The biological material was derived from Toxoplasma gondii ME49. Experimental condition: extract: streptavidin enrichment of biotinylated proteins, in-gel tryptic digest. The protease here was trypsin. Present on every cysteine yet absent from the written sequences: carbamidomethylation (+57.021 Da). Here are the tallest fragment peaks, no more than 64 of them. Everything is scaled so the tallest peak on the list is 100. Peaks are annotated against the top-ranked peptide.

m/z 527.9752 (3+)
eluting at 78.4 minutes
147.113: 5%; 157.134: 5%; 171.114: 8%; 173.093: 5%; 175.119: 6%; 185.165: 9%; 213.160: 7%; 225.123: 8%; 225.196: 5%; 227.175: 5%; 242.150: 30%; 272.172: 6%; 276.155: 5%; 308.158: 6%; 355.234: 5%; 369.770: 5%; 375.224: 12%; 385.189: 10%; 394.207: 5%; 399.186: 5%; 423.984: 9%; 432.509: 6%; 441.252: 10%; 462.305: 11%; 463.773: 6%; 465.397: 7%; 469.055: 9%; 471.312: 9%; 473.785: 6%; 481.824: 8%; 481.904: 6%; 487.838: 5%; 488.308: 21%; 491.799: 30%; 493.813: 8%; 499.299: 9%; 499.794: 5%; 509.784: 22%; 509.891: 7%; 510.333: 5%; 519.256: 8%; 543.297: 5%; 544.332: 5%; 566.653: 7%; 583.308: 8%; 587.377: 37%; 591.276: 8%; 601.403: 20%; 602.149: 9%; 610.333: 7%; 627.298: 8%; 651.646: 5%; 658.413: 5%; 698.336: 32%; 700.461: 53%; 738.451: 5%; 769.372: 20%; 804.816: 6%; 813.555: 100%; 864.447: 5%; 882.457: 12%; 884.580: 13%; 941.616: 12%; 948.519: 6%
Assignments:
ion	m/z
y1 +K	147.113
y2 +E	276.155
y3 +V	375.224
y4 +L	488.308
y5 +V	587.377
y6 +L	700.461
y8 +AL	884.580
b2 +LG	171.114
b6	627.298
b7 +A	698.336
b8 +A	769.372
b9 +L	882.457
b9-H2O	864.447
LV-CO internal	185.165
LV internal	213.160
LL internal	227.175
PTEA internal	399.186
PTEAAL internal	583.308
Likeliest peptide: LGEPTEAALLVLVEK
Probability: 99%
Runners-up: none close
Molecular formula: C72H124N16O23
Monoisotopic mass: 1580.9025 Da
Mass error: +0.8 ppm
Intensity explained: 36%
Bonds covered: 10 of 14
Measured neutral mass: 1580.904 Da
Stretches of unproven order: L1-G2, E3-E6